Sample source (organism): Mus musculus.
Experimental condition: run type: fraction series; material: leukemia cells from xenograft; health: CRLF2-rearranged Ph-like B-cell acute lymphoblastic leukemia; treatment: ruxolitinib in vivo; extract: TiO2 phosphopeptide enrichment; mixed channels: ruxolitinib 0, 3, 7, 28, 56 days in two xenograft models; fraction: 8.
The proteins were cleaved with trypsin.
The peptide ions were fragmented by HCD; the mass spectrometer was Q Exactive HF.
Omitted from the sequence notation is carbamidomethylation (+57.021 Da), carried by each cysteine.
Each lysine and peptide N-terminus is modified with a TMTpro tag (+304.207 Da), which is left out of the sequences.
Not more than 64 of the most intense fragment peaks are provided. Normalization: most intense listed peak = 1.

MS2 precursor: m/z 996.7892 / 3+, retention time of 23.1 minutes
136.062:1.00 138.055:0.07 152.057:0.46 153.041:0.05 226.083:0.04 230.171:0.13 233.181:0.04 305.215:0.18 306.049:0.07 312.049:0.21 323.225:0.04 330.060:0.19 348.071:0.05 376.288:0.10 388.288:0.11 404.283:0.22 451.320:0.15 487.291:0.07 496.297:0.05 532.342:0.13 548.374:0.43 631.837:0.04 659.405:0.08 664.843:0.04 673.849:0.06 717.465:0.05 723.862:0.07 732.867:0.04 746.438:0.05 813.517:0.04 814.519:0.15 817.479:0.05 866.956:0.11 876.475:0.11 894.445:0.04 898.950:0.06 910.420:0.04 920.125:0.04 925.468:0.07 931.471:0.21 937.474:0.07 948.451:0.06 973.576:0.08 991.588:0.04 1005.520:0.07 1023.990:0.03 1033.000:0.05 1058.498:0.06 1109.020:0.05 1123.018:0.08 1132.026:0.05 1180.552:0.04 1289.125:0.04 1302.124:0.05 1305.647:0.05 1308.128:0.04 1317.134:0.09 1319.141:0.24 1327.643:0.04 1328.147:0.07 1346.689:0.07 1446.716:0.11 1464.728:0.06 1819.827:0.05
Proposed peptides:
  VQSQEETRS[+79.9663]DEEDRAS[+79.9663]EPK: 85%
  VQSQEET[+79.9663]RSDEEDRAS[+79.9663]EPK: 10%
Same sequence; the site is what is uncertain.
Modifications: phosphorylation on S9 and phosphorylation on S16
Error: +1.7 ppm
Share of listed intensity explained: 33%
Bonds covered: 7 of 18
Species: Mus musculus
Fragment matches, assuming the first: 451.320 [y1]; 548.374 [y2]; 404.283 [b1]; 532.342 [b2]; 876.475 [b5]; 1005.520 [b6]; 631.837 [b8++]; 659.405 [y3-H2O]; 746.438 [y4-H3PO4]; 817.479 [y5-H3PO4]; 973.576 [y6-H3PO4]; 487.291 [y6-H3PO4++]; 1346.689 [y9-H3PO4]; 673.849 [y9-H3PO4++]; 1446.716 [b10-H3PO4]; 723.862 [b10-H3PO4++]; 1819.827 [b13-H3PO4]; 910.420 [b13-H3PO4++]; 1023.990 [b15-H3PO4++]; 376.288 [a1]; 305.215 [cleaved tag]